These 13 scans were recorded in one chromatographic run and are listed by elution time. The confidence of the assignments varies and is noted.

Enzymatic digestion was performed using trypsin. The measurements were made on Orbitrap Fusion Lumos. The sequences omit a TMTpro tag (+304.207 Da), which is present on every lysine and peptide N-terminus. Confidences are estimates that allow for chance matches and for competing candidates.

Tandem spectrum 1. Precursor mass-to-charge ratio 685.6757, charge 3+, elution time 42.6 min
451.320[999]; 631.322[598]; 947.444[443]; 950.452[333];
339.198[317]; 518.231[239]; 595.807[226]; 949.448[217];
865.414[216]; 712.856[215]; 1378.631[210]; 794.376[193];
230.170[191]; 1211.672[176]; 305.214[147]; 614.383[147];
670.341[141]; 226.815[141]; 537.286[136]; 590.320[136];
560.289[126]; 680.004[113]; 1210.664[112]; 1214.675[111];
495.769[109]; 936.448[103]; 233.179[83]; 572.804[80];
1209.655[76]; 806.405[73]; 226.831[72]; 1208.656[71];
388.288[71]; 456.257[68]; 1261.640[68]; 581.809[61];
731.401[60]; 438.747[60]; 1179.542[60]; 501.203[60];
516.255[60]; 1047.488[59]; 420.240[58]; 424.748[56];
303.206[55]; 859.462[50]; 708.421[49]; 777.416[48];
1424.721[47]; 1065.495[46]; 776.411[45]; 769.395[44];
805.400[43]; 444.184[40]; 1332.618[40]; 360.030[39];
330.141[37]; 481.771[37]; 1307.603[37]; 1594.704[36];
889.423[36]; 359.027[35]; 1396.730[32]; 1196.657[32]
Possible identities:
1. RTDAQNT(fo)AAYIGNGDR (0.90)
Formula: C78[13C]7H136N26[15N]2O31
Calculated mass: 2054.0102 Da
Mass error: -2.4 ppm
Order not shown by the fragments: T2-D3, G12-R16
Assignments: 518.23 [y5], 631.32 [y6], 794.38 [y7], 865.41 [y8], 936.45 [y9], 1065.50 [y10], 1179.54 [y11], 1307.60 [y12], 1378.63 [y13], 1594.70 [y15], 339.20 [b3^2+], 438.75 [b5^2+], 495.77 [b6^2+], 560.29 [b7^2+], 595.81 [b8^2+], 1261.64 [b9], 1424.72 [b10], 712.86 [b10^2+], 769.40 [b11^2+], 330.14 [y3-NH3], 444.18 [y4-NH3], 501.20 [y5-NH3], 1047.49 [y10-H2O], 731.40 [b4-NH3], 859.46 [b5-NH3], 680.00 [prec-NH3^3+], 305.21 [cleaved tag]

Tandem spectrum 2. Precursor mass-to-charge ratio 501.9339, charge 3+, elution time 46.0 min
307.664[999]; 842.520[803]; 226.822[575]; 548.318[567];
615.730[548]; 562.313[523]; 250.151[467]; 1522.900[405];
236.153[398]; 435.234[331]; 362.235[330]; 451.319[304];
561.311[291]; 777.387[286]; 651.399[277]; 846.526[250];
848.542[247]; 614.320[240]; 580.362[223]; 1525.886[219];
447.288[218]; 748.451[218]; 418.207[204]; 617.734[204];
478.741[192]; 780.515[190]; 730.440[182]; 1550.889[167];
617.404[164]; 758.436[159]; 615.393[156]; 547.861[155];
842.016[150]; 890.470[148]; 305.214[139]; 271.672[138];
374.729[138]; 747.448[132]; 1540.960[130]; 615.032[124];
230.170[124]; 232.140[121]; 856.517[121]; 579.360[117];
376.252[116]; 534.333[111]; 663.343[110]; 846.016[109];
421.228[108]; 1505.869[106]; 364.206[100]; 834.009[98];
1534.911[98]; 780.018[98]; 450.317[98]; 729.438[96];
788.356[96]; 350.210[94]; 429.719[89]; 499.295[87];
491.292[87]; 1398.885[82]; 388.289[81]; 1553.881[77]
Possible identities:
1. GHDINDLPYR (0.99)
Formula: C60[13C]7H103N17[15N]2O20
Calculated mass: 1502.7802 Da
Mass error: -0.2 ppm
Peptide ends: one end was not made by the enzyme
Order not shown by the fragments: P8-R10
Assignments: 435.23 [y3], 548.32 [y4], 663.34 [y5], 777.39 [y6], 890.47 [y7], 362.24 [b1], 499.30 [b2], 250.15 [b2^2+], 614.32 [b3], 307.66 [b3^2+], 364.21 [b4^2+], 421.23 [b5^2+], 478.74 [b6^2+], 418.21 [y3-NH3], 305.21 [cleaved tag]

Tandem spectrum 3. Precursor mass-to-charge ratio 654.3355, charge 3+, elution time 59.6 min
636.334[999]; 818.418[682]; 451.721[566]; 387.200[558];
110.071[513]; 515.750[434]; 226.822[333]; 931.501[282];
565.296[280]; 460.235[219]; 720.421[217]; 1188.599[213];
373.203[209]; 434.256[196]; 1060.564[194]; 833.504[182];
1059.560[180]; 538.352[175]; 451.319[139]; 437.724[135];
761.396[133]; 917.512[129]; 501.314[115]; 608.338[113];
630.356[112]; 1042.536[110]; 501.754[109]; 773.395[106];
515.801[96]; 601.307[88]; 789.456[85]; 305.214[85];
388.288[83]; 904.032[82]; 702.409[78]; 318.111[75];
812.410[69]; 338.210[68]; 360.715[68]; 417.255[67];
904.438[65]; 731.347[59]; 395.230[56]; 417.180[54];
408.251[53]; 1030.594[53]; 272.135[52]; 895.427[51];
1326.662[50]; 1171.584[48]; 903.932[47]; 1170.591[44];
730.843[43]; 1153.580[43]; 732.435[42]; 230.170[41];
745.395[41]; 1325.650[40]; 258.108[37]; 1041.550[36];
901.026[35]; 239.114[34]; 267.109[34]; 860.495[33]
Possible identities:
1. EMAHQ(deam)QIGMEVLNR (0.99)
Formula: C76[13C]7H138N22[15N]2O26S2
Calculated mass: 1959.9831 Da
Mass error: +0.8 ppm
Order not shown by the fragments: V11-R14
Assignments: 501.31 [y4], 630.36 [y5], 761.40 [y6], 818.42 [y7], 931.50 [y8], 1059.56 [y9], 1188.60 [y10], 1325.65 [y11], 434.26 [b1], 565.30 [b2], 636.33 [b3], 773.40 [b4], 387.20 [b4^2+], 451.72 [b5^2+], 515.75 [b6^2+], 730.84 [b10^2+], 272.14 [y2-NH3], 1041.55 [y9-H2O], 1042.54 [y9-NH3], 1170.59 [y10-H2O], 1171.58 [y10-NH3], 608.34 [a3], 745.40 [a4], 239.11 [internal-HQ(deam)-CO], 258.11 [internal-Q(deam)Q], 267.11 [internal-HQ(deam)], 318.11 [internal-GME], 417.18 [internal-GMEV], 110.07 [Imm-H], 305.21 [cleaved tag], 731.35 [b10^2+ isotope], 1060.56 [y9 isotope], 1326.66 [y11 isotope]

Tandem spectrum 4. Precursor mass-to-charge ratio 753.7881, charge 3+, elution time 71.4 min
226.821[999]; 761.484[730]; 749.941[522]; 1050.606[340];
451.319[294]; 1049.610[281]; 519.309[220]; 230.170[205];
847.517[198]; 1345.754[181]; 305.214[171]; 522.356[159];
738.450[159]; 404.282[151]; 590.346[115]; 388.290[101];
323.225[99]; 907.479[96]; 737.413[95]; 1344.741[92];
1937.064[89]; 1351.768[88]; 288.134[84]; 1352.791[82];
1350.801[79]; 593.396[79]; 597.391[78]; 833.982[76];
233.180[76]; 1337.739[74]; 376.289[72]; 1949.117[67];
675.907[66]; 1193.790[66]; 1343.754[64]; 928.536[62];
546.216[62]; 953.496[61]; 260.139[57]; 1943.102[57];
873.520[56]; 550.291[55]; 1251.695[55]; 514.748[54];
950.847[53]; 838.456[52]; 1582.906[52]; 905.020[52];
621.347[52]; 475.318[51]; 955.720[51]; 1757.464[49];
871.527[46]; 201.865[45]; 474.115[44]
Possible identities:
1. VDAFTS(fo)IKPAAAK (0.80)
2. VDAFT(fo)SIKPAAAK (0.05)
These differ only in where the modification sits.
Taxon: Bdellovibrio bacteriovorus
Assignments for the first candidate: 451.32 [y1], 522.36 [y2], 593.40 [y3], 761.48 [y5], 1193.79 [y6], 597.39 [y6^2+], 928.54 [y12^2+], 404.28 [b1], 519.31 [b2], 590.35 [b3], 737.41 [b4], 838.46 [b5], 953.50 [b6], 749.94 [b8^2+], 833.98 [b10^2+], 905.02 [b12^2+], 376.29 [a1], 305.21 [cleaved tag]

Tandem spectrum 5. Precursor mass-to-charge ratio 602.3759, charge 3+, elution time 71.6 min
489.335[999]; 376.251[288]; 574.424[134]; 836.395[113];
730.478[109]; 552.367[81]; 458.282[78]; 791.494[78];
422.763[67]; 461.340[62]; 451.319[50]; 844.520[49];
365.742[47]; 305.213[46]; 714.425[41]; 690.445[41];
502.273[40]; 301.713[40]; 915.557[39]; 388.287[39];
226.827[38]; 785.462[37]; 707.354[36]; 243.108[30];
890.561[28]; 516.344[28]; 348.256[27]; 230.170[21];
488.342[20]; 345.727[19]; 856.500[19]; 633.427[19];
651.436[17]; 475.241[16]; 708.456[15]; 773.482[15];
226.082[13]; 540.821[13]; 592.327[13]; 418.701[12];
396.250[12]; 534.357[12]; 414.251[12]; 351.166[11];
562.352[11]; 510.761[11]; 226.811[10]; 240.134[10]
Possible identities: no confident match

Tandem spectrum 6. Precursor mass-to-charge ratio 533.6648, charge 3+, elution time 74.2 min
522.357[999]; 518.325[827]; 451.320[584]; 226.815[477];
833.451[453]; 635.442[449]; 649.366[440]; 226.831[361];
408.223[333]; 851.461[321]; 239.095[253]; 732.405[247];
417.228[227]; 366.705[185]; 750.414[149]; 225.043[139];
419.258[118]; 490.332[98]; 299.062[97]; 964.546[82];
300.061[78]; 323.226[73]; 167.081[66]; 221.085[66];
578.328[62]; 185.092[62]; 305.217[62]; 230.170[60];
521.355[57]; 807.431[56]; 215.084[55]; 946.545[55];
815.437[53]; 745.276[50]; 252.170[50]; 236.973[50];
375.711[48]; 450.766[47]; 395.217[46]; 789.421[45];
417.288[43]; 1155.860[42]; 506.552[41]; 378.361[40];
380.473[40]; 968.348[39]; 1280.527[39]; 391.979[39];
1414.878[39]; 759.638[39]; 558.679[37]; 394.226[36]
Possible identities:
1. GGVMTTLIAK (0.99)
Formula: C59[13C]14H129N13[15N]4O19S
Calculated mass: 1597.9722 Da
Mass error: +0.2 ppm
Peptide ends: one end was not made by the enzyme
Order not shown by the fragments: G1-G2
Assignments: 451.32 [y1], 522.36 [y2], 635.44 [y3], 419.26 [b2], 518.33 [b3], 649.37 [b4], 750.41 [b5], 851.46 [b6], 964.55 [b7], 732.41 [b5-H2O], 833.45 [b6-H2O], 490.33 [a3], 305.22 [cleaved tag]

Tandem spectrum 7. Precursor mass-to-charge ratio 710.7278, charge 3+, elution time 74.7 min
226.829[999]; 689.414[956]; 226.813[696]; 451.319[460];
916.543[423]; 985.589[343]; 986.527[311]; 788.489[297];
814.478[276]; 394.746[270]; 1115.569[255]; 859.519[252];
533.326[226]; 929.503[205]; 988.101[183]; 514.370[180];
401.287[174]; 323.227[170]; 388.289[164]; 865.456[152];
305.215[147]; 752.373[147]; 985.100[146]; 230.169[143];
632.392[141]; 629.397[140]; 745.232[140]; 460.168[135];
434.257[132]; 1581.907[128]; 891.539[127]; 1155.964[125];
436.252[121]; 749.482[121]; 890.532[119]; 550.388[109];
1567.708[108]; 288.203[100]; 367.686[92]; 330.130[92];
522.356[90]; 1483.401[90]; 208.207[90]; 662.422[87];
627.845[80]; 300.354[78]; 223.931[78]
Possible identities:
1. EVVGVAGVEGN(deam)GQDILIR (0.98)
Formula: C86[13C]7H157N23[15N]2O31
Calculated mass: 2129.1653 Da
Mass error: -1.7 ppm
Taxon: Bdellovibrio bacteriovorus
Order not shown by the fragments: G12-Q13, I17-R18
Assignments: 288.20 [y2], 401.29 [y3], 514.37 [y4], 629.40 [y5], 814.48 [y7], 929.50 [y8], 986.53 [y9], 1115.57 [y10], 434.26 [b1], 533.33 [b2], 632.39 [b3], 689.41 [b4], 788.49 [b5], 859.52 [b6], 916.54 [b7], 305.22 [cleaved tag]

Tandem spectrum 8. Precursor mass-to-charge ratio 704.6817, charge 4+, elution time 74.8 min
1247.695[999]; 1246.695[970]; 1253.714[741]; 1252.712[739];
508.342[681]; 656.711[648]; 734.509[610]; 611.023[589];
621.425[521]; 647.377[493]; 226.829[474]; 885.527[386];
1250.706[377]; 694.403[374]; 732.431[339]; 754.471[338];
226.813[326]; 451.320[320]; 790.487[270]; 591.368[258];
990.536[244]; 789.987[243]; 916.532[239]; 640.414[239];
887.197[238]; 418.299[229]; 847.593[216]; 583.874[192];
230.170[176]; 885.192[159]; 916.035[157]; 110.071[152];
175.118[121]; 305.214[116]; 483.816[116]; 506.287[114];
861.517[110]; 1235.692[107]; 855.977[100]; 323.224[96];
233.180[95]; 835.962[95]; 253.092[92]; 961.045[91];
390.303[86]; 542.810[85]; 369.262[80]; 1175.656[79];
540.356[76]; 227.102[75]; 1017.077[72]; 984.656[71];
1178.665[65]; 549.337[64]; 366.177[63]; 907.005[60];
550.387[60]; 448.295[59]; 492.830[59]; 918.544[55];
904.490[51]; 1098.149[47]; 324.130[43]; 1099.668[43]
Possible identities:
1. KGTAISLVEAHDHLLLGK at M+1 (0.99)
Formula: C109[13C]21H219N27[15N]6O34
Calculated mass: 2813.6949 Da
Order not shown by the fragments: G2-T3, V8-E9, H11-D12
Assignments: 451.32 [y1], 508.34 [y2], 621.43 [y3], 734.51 [y4], 847.59 [y5], 984.66 [y6], 492.83 [y6^2+], 369.26 [b1^2+], 448.30 [b3^2+], 483.82 [b4^2+], 540.36 [b5^2+], 583.87 [b6^2+], 640.41 [b7^2+], 754.47 [b9^2+], 789.99 [b10^2+], 916.04 [b12^2+], 611.02 [b12^3+], 656.71 [b13^3+], 694.40 [b14^3+], 916.53 [y14-NH3^2+], 324.13 [internal-AHD], 366.18 [internal-DHL], 110.07 [Imm-H], 305.21 [cleaved tag], 790.49 [b10^2+ isotope]

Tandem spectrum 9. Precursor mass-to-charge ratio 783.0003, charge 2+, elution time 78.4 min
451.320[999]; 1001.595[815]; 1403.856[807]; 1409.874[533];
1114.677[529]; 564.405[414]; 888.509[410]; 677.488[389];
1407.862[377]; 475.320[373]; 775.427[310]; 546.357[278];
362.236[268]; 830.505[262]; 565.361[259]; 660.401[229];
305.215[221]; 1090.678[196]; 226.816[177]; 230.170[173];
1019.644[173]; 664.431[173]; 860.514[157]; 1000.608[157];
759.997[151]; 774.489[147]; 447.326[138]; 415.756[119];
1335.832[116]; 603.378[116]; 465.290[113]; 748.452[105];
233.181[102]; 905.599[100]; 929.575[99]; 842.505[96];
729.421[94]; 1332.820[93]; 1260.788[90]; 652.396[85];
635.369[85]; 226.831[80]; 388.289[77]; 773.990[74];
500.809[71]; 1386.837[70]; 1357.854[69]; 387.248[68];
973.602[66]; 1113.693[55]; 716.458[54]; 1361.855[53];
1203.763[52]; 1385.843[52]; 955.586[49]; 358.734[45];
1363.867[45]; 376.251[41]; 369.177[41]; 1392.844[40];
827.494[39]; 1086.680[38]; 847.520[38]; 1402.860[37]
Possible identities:
1. GIANS(fo)ILIK (0.90)
Formula: C59[13C]14H127N13[15N]4O19
Calculated mass: 1563.9845 Da
Mass error: +1.0 ppm
Order not shown by the fragments: none
Assignments: 451.32 [y1], 564.41 [y2], 677.49 [y3], 905.60 [y5], 1019.64 [y6], 1090.68 [y7], 1203.76 [y8], 362.24 [b1], 475.32 [b2], 546.36 [b3], 660.40 [b4], 775.43 [b5], 888.51 [b6], 1001.60 [b7], 1114.68 [b8], 447.33 [a2], 860.51 [a6], 973.60 [a7], 1086.68 [a8], 773.99 [prec-H2O^2+], 774.49 [prec-NH3^2+], 305.22 [cleaved tag]

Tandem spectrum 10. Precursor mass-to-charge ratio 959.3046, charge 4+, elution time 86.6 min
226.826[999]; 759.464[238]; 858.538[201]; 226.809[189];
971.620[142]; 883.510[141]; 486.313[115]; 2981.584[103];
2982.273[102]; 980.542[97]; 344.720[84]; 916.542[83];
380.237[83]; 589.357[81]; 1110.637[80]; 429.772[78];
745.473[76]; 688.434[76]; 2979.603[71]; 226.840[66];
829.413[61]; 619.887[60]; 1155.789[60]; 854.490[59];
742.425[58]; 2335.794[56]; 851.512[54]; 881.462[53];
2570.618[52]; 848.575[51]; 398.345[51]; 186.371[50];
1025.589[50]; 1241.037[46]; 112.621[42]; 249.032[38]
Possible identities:
1. GNLVAVISN(deam)GTAVLGLGNIGPAAGKPVM(ox)EGK (0.90)
Formula: C151[13C]21H292N38[15N]6O50S
Calculated mass: 3833.1906 Da
Mass error: -0.3 ppm
Taxon: Bdellovibrio bacteriovorus
Order not shown by the fragments: G1-L3, S8-L14, G15-L16, G17-I19, G20-K25, P26-K31
Assignments: 980.54 [y6], 883.51 [y12^2+], 1025.59 [y15^2+], 1110.64 [y17^2+], 589.36 [b3], 688.43 [b4], 759.46 [b5], 858.54 [b6], 971.62 [b7], 916.54 [y6-CH4SO], 851.51 [y12-CH4SO^2+]

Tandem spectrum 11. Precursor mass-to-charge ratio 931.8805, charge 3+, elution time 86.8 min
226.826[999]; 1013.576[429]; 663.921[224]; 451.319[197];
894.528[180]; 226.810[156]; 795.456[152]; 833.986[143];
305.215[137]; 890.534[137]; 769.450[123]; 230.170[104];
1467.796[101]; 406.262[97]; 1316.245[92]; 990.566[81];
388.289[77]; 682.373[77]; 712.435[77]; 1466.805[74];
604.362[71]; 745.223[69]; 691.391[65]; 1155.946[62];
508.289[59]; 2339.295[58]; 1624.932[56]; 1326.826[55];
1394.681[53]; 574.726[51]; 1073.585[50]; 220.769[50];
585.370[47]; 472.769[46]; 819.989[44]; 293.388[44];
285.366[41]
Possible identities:
1. TFELVKPDQLPFGFNK at M+1 (0.99)
Formula: C114[13C]21H209N23[15N]6O33
Calculated mass: 2791.6094 Da
Taxon: Bdellovibrio bacteriovorus
Order not shown by the fragments: F2-E3, P7-Q9, P11-F12, F14-N15
Assignments: 451.32 [y1], 712.44 [y3], 769.45 [y4], 1013.58 [y6], 1466.81 [y10], 406.26 [b1], 682.37 [b3], 795.46 [b4], 894.53 [b5], 1326.83 [b6], 663.92 [b6^2+], 833.99 [b9^2+], 890.53 [b10^2+], 990.57 [y12-H2O^2+], 305.22 [cleaved tag], 1467.80 [y10 isotope]

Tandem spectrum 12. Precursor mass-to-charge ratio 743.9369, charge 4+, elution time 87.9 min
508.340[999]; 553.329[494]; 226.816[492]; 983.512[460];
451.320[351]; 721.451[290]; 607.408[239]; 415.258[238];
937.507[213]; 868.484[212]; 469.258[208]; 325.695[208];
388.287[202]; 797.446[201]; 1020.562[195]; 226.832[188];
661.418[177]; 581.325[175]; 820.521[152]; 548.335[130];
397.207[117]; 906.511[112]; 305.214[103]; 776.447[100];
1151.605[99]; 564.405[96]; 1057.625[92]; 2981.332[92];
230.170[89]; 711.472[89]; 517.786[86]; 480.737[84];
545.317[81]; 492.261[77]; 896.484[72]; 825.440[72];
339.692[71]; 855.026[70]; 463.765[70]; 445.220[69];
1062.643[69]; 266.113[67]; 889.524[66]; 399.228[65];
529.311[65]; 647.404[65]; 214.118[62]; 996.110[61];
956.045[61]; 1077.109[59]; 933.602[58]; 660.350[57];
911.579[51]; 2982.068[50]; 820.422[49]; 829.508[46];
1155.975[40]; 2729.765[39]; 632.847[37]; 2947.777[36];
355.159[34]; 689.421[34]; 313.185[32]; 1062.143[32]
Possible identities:
1. TFPFAS(fo)PALDKVEIVNVGK (0.75)
2. TFPFAS(fo)PALDKVELVNVGK (0.10)
I/L variants: identical fragment masses.
Assignments for the first candidate: 451.32 [y1], 508.34 [y2], 607.41 [y3], 721.45 [y4], 820.52 [y5], 933.60 [y6], 1062.64 [y7], 855.03 [y10^2+], 553.33 [b2], 797.45 [b4], 868.48 [b5], 983.51 [b6], 1151.61 [b8], 906.51 [b11^2+], 956.05 [b12^2+], 1020.56 [b13^2+], 1077.11 [b14^2+], 214.12 [internal-VN], 313.19 [internal-VNV], 355.16 [internal-AS(fo)PA], 397.21 [internal-S(fo)PAL], 548.34 [internal-DK], 647.40 [internal-DKV], 661.42 [internal-LDK], 776.45 [internal-DKVE], 829.51 [internal-PALDK], 305.21 [cleaved tag]

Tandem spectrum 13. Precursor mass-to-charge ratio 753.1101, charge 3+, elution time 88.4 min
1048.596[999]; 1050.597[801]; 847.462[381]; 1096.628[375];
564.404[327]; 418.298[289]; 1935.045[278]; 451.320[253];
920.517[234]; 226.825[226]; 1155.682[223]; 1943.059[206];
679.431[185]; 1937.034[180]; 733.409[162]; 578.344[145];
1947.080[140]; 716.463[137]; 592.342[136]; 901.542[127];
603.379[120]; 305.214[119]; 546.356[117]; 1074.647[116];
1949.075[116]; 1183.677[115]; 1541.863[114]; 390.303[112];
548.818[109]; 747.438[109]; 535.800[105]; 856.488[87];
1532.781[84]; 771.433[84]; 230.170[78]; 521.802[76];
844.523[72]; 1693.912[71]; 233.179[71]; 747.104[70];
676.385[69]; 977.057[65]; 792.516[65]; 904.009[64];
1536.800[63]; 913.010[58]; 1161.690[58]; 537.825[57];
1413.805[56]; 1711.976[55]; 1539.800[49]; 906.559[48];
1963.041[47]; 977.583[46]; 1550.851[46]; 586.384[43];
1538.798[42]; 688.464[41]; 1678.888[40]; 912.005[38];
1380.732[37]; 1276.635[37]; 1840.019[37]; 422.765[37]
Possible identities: unassigned